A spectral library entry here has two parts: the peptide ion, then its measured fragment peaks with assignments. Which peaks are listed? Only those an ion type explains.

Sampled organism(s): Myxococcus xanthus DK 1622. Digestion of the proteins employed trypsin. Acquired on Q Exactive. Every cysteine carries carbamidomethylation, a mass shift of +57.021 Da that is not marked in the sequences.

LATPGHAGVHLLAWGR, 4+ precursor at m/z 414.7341
* [127.087]=119 (int. PG-CO)
* [145.097]=253 (int. AT-CO)
* [155.082]=104 (int. PG)
* [157.134]=567 (a2)
* [159.092]=146 (immonium W)
* [173.092]=189 (int. AT)
* [175.119]=299 (y1)
* [185.129]=332 (b2)
* [195.087]=130 (int. GH)
* [232.140]=154 (y2)
* [292.139]=115 (int. PGH)
* [363.177]=97 (int. PGHA)
* [365.193]=206 (int. HAGV)
* [418.220]=278 (y3)
* [426.745]=157 (y7(2+))
* [457.586]=310 (y13(3+))
* [489.257]=935 (y4)
* [519.268]=175 (int. PGHAGV)
* [540.310]=180 (y10(2+))
* [602.342]=999 (y5)
* [608.839]=176 (y11(2+))
* [637.349]=206 (y12(2+))
* [685.875]=183 (y13(2+))
* [715.424]=464 (y6)
* [852.482]=175 (y7)
* [1008.573]=159 (y9)
* [1079.614]=128 (y10)
Assignment confidence: 99%

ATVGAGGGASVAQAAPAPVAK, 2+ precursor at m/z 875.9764
* [218.150]=175 (y2)
* [244.166]=122 (a3)
* [254.150]=203 (b3-H2O)
* [311.170]=125 (b4-H2O)
* [317.218]=115 (y3)
* [329.183]=144 (b4)
* [382.207]=137 (b5-H2O)
* [414.271]=588 (y4)
* [582.361]=999 (y6)
* [653.399]=366 (y7)
* [724.435]=291 (y8)
* [852.492]=148 (y9)
* [923.530]=572 (y10)
* [1022.606]=187 (y11)
* [1109.635]=331 (y12)
* [1180.670]=157 (y13)
* [1237.698]=149 (y14)
* [1294.715]=204 (y15)
* [1351.733]=505 (y16)
* [1479.796]=206 (y18)
Assignment confidence: 99%

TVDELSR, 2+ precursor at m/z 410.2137
* [72.082]=117 (immonium V)
* [74.061]=115 (a1)
* [84.045]=29 (immonium E-H2O)
* [86.097]=45 (immonium L/I)
* [158.093]=11 (y1-NH3)
* [173.128]=999 (a2)
* [175.119]=77 (y1)
* [201.123]=152 (b2)
* [245.077]=50 (int. DE)
* [245.124]=44 (y2-NH3)
* [262.151]=26 (y2)
* [375.235]=72 (y3)
* [486.269]=16 (y4-H2O)
* [504.277]=145 (y4)
* [601.296]=17 (y5-H2O)
* [602.279]=11 (y5-NH3)
* [619.304]=526 (y5)
* [718.371]=27 (y6)
Assignment confidence: 99%

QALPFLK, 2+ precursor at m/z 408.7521
* [70.066]=246 (immonium P)
* [84.045]=72 (immonium Q-NH3)
* [84.081]=112 (immonium K-NH3)
* [86.097]=999 (immonium L/I)
* [101.071]=41 (a1)
* [120.081]=92 (immonium F)
* [129.102]=150 (y1-H2O)
* [130.086]=106 (y1-NH3)
* [147.113]=185 (y1)
* [172.108]=35 (a2)
* [182.093]=64 (b2-H2O)
* [183.076]=15 (b2-NH3)
* [200.103]=17 (b2)
* [217.134]=79 (int. PF-CO)
* [242.187]=13 (y2-H2O)
* [245.128]=119 (int. PF)
* [252.662]=83 (y4(2+))
* [260.197]=111 (y2)
* [295.178]=72 (b3-H2O)
* [358.212]=51 (int. LPF)
* [392.232]=16 (b4-H2O)
* [399.746]=135 (p-H2O(2+))
* [504.319]=221 (y4)
* [539.299]=89 (b5-H2O)
* [617.400]=29 (y5)
Assignment confidence: 99%

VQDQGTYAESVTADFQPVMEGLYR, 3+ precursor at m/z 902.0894
* [197.129]=62 (int. PV)
* [226.119]=42 (int. QP)
* [228.134]=119 (b2)
* [235.107]=82 (int. YA)
* [244.092]=32 (int. QD)
* [263.104]=40 (int. DF)
* [270.109]=34 (int. AES-H2O)
* [276.134]=79 (int. FQ)
* [288.119]=158 (int. AES)
* [338.182]=37 (y2)
* [343.163]=41 (b3)
* [471.221]=36 (b4)
* [482.751]=129 (y8(2+))
* [508.288]=174 (y4)
* [537.773]=63 (y9-H2O(2+))
* [629.284]=31 (b6)
* [637.329]=78 (y5)
* [768.369]=168 (y6)
* [774.341]=36 (b7-H2O)
* [792.354]=63 (b7)
* [863.384]=49 (b8)
* [867.435]=69 (y7)
* [964.492]=999 (y8)
* [992.424]=47 (b9)
* [1061.450]=83 (b10-H2O)
* [1075.520]=73 (y9-NH3)
* [1079.465]=38 (b10)
* [1092.552]=134 (y9)
* [1239.620]=99 (y10)
* [1354.645]=114 (y11)
* [1425.677]=64 (y12)
* [1526.728]=102 (y13)
Assignment confidence: 99%